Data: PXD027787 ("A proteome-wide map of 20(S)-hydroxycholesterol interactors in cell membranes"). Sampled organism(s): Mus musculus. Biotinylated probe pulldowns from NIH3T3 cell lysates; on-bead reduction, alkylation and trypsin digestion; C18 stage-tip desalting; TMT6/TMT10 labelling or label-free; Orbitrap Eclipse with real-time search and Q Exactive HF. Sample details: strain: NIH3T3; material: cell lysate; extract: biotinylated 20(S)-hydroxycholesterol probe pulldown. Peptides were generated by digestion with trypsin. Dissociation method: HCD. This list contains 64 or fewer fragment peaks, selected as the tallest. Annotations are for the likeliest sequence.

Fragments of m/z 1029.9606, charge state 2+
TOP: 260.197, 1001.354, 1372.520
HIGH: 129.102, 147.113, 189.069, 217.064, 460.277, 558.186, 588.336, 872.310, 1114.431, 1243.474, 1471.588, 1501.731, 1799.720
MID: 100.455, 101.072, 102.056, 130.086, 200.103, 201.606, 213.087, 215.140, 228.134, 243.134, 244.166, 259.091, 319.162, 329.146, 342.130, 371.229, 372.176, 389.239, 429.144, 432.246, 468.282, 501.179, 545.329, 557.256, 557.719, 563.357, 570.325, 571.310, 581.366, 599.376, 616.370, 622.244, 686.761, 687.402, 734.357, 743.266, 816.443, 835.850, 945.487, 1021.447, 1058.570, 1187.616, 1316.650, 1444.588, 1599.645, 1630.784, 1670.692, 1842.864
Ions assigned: 147.11 is y1; 260.20 is y2; 389.24 is y3; 460.28 is y4; 588.34 is y5; 687.40 is y6; 816.44 is y7; 945.49 is y8; 1058.57 is y9; 1187.62 is y10; 1316.65 is y11; 1501.73 is y13; 1630.78 is y14; 1842.86 is y16; 217.06 is b2; 429.14 is b4; 558.19 is b5; 743.27 is b7; 872.31 is b8; 1001.35 is b9; 1114.43 is b10; 1243.47 is b11; 1372.52 is b12; 1471.59 is b13; 1599.65 is b14; 1670.69 is b15; 1799.72 is b16; 129.10 is y1-H2O; 130.09 is y1-NH3; 371.23 is y3-H2O; 570.33 is y5-H2O; 571.31 is y5-NH3; 189.07 is a2; 1021.45 is parent-NH3++; 200.10 is internal-QA; 213.09 is internal-PD; 215.14 is internal-EL-CO; 228.13 is internal-VQ; 243.13 is internal-EL; 259.09 is internal-EE; 329.15 is internal-QAE; 342.13 is internal-PDE; 372.18 is internal-EEL; 101.07 is Imm-Q; 102.06 is Imm-E
Sequence: M(ox)S(-h2o)PDEGQEELEEVQAELK
ID confidence: 85%
Formula: C85H135N21O36S
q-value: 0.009
Protein's organism: Mus musculus
Observed mass: 2057.907 Da